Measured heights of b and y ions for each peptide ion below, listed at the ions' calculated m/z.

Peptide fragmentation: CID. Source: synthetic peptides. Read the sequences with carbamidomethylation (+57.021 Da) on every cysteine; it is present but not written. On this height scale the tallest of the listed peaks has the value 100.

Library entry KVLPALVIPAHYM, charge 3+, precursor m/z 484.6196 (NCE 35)
309.639	23	y5++
311.718	2	b6++
341.255	4	b3
361.252	27	b7++
366.181	16	y6++
415.715	3	y7++
417.794	61	b8++
450.181	1	y3
466.321	22	b9++
472.257	2	y8++
509.345	3	b5
521.218	2	y4
618.270	100	y5
622.429	16	b6
651.900	2	b12++
721.497	48	b7
731.354	13	y6
830.423	2	y7
834.581	8	b8

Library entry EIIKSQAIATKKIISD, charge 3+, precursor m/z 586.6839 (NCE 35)
221.077	11	y2
243.134	7	b2
334.161	2	y3
352.221	2	y6++
356.218	4	b3
402.745	9	y7++
438.263	16	y8++
442.266	2	b8++
447.245	2	y4
477.785	2	b9++
484.313	3	b4
494.806	6	y9++
528.308	12	b10++
530.324	19	y10++
571.345	5	b5
575.340	100	y5
592.356	4	b11++
594.353	3	y11++
637.869	47	y12++
656.403	6	b12++
699.404	5	b6
701.917	46	y13++
703.435	14	y6
712.945	7	b13++
758.459	35	y14++
769.487	31	b14++
770.441	18	b7
804.483	23	y7
813.003	20	b15++
815.001	3	y15++
875.520	25	y8
883.525	3	b8
954.562	2	b9
988.604	2	y9
1059.641	1	y10

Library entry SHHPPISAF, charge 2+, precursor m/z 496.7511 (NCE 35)
166.086	17	y1
225.098	9	b2
237.123	10	y2
324.155	5	y3
335.177	7	b6++
362.157	22	b3
378.693	11	b7++
414.212	100	b8++
453.235	3	y8++
459.210	2	b4
534.292	4	y5
631.345	37	y6
669.347	27	b6
756.379	8	b7
768.404	6	y7
827.416	20	b8

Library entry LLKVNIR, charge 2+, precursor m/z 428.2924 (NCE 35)
175.119	4	y1
227.175	14	b2
288.203	2	y2
315.208	100	y5++
355.270	3	b3
371.750	38	y6++
402.246	25	y3
454.339	10	b4
501.314	70	y4
568.382	1	b5
629.409	88	y5
681.466	3	b6
742.493	5	y6

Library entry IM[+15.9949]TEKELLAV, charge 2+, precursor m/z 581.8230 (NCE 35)
189.123	8	y2
261.127	5	b2
302.207	2	y3
431.223	3	b7++
487.765	26	b8++
491.217	7	b4
523.284	100	b9++
525.281	3	y9++
544.334	2	y5
619.312	1	b5
672.429	1	y6
748.355	2	b6
801.472	2	y7
861.439	9	b7
902.519	13	y8
974.523	32	b8
1045.560	6	b9

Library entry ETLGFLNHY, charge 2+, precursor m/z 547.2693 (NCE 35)
182.081	4	y1
231.098	5	b2
273.637	2	y4++
319.140	61	y2
344.182	4	b3
347.171	11	y5++
401.203	4	b4
432.224	48	y7++
433.183	100	y3
456.732	4	b8++
482.748	2	y8++
546.267	2	y4
661.356	4	b6
693.336	39	y5
750.357	84	y6
863.441	27	y7
912.457	4	b8

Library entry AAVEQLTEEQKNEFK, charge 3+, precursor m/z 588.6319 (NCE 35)
242.150	3	b3
294.181	2	y2
371.193	2	b4
461.735	1	y7++
499.251	1	b5
526.256	4	y8++
576.780	8	y9++
612.335	2	b6
633.322	6	y10++
697.352	15	y11++
735.857	3	b13++
761.873	36	y12++
793.420	2	y6
811.407	100	y13++
846.926	6	y14++

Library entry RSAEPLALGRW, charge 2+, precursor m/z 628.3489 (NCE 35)
205.097	4	y1
315.178	16	b3
444.220	38	b4
526.304	100	b10++
531.304	4	y4
541.273	4	b5
550.298	2	y10++
602.341	5	y5
654.357	9	b6
725.394	14	b7
812.478	48	y7
838.478	16	b8
895.500	9	b9
941.520	2	y8
1012.557	5	y9
1051.601	7	b10
1099.589	12	y10

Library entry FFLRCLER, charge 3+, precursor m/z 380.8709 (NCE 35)
175.119	2	y1
282.668	3	b4++
295.144	23	b2
304.162	3	y2
367.192	13	y5++
417.246	2	y3
423.734	52	y6++
497.269	100	y7++
577.276	2	y4

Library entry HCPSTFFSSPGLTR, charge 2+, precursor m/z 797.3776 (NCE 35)
298.097	24	b2
446.272	1	y4
526.219	1	b9++
543.325	5	y5
556.790	1	y10++
583.229	1	b5
630.357	3	y6
648.833	1	y12++
710.322	1	b13++
717.389	7	y7
728.848	41	y13++
730.298	3	b6
864.457	9	y8
877.366	3	b7
1011.526	6	y9
1051.430	2	b9
1112.573	3	y10
1199.605	4	y11
1296.658	100	y12
1456.689	4	y13

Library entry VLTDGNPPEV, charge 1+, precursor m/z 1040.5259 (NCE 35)
344.182	4	y3
441.234	100	y4
555.277	3	y5
600.299	3	b6
612.299	3	y6
697.352	5	b7
727.326	2	y7
828.373	6	y8
923.447	13	b9

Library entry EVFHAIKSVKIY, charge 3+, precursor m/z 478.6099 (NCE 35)
182.081	43	y1
295.165	29	y2
305.184	29	y5++
369.231	43	y6++
423.260	14	y3
425.773	14	y7++
461.292	57	y8++
513.246	14	b4
529.821	86	y9++
603.356	100	y10++
609.361	100	y5
626.874	57	b11++

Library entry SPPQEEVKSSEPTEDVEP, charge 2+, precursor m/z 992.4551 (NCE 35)
539.246	2	b5
668.289	3	b6
723.336	1	y13++
763.354	2	b14++
767.357	14	b7
786.352	16	y7
820.868	6	b15++
870.402	19	b16++
895.452	8	b8
900.413	13	y16++
915.394	4	y8
934.923	100	b17++
948.939	3	y17++
982.484	1	b9
1069.516	3	b10
1089.458	2	y10
1198.559	26	b11
1217.553	6	y11
1316.622	2	y12
1396.659	1	b13
1525.702	4	b14
1739.797	3	b16
1799.818	1	y16

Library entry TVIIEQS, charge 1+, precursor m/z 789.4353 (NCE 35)
314.207	23	b3
363.151	16	y3
427.292	43	b4
476.235	29	y4
556.334	73	b5
589.319	49	y5
684.393	100	b6